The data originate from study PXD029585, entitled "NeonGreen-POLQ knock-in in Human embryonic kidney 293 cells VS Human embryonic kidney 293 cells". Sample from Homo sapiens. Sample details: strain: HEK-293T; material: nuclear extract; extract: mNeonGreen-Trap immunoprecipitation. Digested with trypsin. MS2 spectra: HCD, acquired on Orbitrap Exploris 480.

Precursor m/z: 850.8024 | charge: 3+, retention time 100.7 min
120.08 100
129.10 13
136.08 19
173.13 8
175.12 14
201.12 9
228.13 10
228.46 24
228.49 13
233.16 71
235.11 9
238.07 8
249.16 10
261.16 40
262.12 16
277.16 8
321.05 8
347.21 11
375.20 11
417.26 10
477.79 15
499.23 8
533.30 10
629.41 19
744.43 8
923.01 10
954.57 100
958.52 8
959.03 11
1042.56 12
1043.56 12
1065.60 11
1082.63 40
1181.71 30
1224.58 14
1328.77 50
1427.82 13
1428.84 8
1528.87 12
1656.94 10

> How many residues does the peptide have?
Number of residues: 24.

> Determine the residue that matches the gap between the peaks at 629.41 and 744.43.
Gap 115.02: aspartate (D), residue mass 115.03.

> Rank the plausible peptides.
* FLFGGLAGMGATVFVQPLDLVKNR - 99%

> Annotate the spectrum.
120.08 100 imm F
129.10 13 none
136.08 19 none
173.13 8 internal-TV-28
175.12 14 y_1
201.12 9 internal-TV
228.13 10 internal-VQ
228.46 24 none
228.49 13 none
233.16 71 a_2
235.11 9 none
238.07 8 none
249.16 10 none
261.16 40 b_2
262.12 16 internal-FGG
277.16 8 none
321.05 8 none
347.21 11 none
375.20 11 internal-FVQ
417.26 10 y_3
477.79 15 y_8^2+
499.23 8 none
533.30 10 y_9-17^2+
629.41 19 y_5
744.43 8 y_6
923.01 10 y_17^2+
954.57 100 y_8
958.52 8 y_18^2+
959.03 11 y_18^2+ isotope
1042.56 12 none
1043.56 12 none
1065.60 11 y_9-17
1082.63 40 y_9
1181.71 30 y_10
1224.58 14 none
1328.77 50 y_11
1427.82 13 y_12
1428.84 8 none
1528.87 12 y_13
1656.94 10 y_15

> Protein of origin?
Mitochondrial 2-oxoglutarate/malate carrier protein (SLC25A11, Q02978), residues 25 to 48.

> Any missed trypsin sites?
Yes: after K22 (1 in all).

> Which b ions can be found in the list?
b2.